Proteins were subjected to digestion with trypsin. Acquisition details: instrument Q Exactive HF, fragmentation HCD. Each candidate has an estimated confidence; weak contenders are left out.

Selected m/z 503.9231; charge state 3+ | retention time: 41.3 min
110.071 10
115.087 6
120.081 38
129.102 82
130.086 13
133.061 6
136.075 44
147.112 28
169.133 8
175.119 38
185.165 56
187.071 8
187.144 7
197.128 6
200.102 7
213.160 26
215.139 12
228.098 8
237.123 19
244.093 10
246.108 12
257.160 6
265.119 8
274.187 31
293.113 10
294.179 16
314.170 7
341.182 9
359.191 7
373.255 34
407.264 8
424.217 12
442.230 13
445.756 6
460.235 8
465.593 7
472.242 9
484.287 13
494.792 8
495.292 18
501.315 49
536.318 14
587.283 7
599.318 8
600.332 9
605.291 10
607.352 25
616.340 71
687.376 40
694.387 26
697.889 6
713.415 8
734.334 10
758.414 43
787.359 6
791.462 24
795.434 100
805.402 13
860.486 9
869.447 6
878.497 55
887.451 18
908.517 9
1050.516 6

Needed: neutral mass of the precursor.
Taking the proton mass 1.00728 off the m/z and then multiplying by 3 gives 1508.747 Da.

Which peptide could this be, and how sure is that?
SGTLTYEAADQVVR
Probability correct: 99%

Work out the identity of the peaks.
136.075: Y immonium
175.119: y1
228.098: b3-H2O
246.108: b3
257.160: y2-NH3
274.187: y2
341.182: b4-H2O
359.191: b4
373.255: y3
442.230: b5-H2O
460.235: b5
484.287: y4-NH3
501.315: y4
599.318: y5-NH3
605.291: b6-H2O
616.340: y5
687.376: y6
734.334: b7-H2O
758.414: y7
869.447: y8-H2O
887.451: y8
1050.516: y9
Apparently also in the isolation window: VLTSATFIR, charge 2, m/z 504.30; its peaks: b2 213.160, y4 536.318, y5 607.352, y6 694.387, y7 795.434, y8 908.517